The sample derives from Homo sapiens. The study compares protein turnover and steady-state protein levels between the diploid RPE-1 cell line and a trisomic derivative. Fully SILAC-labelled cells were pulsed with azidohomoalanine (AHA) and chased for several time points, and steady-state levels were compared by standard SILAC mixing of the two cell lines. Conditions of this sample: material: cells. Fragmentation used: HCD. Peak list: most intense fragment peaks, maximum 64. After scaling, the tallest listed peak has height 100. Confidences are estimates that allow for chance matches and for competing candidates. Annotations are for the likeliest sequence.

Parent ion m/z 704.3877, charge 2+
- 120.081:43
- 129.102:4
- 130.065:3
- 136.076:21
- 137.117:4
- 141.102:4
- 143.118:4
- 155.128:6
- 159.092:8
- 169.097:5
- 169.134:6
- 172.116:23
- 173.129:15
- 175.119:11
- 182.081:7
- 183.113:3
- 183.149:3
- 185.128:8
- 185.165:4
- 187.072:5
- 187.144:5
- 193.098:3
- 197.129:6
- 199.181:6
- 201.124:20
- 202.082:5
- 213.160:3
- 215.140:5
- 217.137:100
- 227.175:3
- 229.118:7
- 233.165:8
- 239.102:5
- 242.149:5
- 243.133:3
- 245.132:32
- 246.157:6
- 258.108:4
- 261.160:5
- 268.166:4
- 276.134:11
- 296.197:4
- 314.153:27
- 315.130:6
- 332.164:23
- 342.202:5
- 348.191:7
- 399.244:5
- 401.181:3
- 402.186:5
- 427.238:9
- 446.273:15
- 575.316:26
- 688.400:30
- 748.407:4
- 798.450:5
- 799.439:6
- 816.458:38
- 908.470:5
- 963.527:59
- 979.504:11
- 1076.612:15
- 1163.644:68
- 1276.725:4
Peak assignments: y1 +R = 175.119, y2 +A = 246.157, y4 +SL = 446.273, y5 +E = 575.316, y6 +I = 688.400, y7 +Q = 816.458, y8 +F = 963.527, y9 +L = 1076.612, y10 +S = 1163.644, y11 +I = 1276.725, b2 +MI = 245.132, b3 +S = 332.164, y7-H2O = 798.450, y7-NH3 = 799.439, b3-H2O = 314.153, b4-H2O = 427.238, a2 = 217.137, int(IS-CO) = 173.129, int(IS-H2O) = 183.113, int(LA) = 185.128, int(IS) = 201.124, int(IE-CO) = 215.140, int(LF-CO) = 233.165, int(QI) = 242.149, int(IE) = 243.133, int(LF) = 261.160, int(FQ) = 276.134, int(SLF) = 348.191, immonium F = 120.081
Best match: MISLFQIESLAR
How sure: almost certain, 99%
Modifications: none; Protein match: Cytoskeleton-associated protein 5 (CKAP5, Q14008); Location: 1621-1632; Precursor neutral mass: 1406.761 Da; Order not shown by the fragments: S9-L10